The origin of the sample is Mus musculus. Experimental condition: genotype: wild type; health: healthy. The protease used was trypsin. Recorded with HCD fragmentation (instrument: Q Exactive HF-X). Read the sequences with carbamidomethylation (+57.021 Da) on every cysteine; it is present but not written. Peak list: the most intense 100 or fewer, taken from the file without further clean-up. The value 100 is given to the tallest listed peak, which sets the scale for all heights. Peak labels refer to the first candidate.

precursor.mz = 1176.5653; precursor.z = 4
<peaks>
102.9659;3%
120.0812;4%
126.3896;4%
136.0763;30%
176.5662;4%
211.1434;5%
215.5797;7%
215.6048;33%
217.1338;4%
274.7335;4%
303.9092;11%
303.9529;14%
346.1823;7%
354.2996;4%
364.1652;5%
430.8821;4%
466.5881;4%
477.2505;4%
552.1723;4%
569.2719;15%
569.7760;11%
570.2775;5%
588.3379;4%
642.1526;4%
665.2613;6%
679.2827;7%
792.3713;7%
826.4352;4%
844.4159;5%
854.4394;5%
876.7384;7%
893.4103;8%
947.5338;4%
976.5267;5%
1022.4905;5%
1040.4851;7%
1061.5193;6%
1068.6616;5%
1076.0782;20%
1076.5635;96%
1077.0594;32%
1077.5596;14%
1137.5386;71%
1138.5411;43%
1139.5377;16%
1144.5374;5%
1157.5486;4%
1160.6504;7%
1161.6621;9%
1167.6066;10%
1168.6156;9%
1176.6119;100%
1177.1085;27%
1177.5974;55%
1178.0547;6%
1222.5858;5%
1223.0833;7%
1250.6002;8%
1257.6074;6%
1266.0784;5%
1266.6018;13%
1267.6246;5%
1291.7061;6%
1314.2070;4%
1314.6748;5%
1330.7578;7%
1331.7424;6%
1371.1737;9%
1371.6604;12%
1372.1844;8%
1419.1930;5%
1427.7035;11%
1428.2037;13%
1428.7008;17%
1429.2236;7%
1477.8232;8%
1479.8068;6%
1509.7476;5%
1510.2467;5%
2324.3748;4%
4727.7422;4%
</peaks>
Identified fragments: 346.1823 [y3 +NGR]; 679.2827 [y6 +SMD]; 792.3713 [y7 +I]; 893.4103 [y8 +T]; 1040.4851 [y9 +F]; 1137.5386 [y10 +P]; 569.2719 [y10²⁺]; 1250.6002 [y11 +I]; 947.5338 [b8]; 1167.6066 [b10 +GY]; 1222.5858 [b20²⁺]; 1266.0784 [b21²⁺ +S]; 844.4159 [b21³⁺]; 876.7384 [b22³⁺ +P]; 1371.1737 [b23²⁺ +L]; 1427.7035 [b24²⁺ +L]; 1022.4905 [y9-H2O]; 1157.5486 [b19-NH3²⁺]; 1257.6074 [b21-NH3²⁺]; 1419.1930 [b24-NH3²⁺]; 211.1434 [int. PL]; 120.0812 [imm. F]; 136.0763 [imm. Y]; 569.7760 [y10²⁺ isotope]; 570.2775 [y10²⁺ 2nd isotope]; 1138.5411 [y10 isotope]; 1139.5377 [y10 2nd isotope]; 1168.6156 [b10 isotope]; 1223.0833 [b20²⁺ isotope]; 1428.2037 [b24²⁺ isotope]; 1428.7008 [b24²⁺ 2nd isotope]
Sequence: FKESIQTLGYVDDFYQVHCISPLLYESGYIPFTISMDNGR (confidence 0.90)
Modified residues: only the fixed ones
Molecular formula: C215H316N50O65S2
Calculated mass: 4702.2400 Da
Precursor mass error: -1.7 ppm
Neutral mass: 4702.232 Da
Stretches of unproven order: F1-L8, G9-Y10, V11-I20, Y25-Y29, S35-D37, N38-R40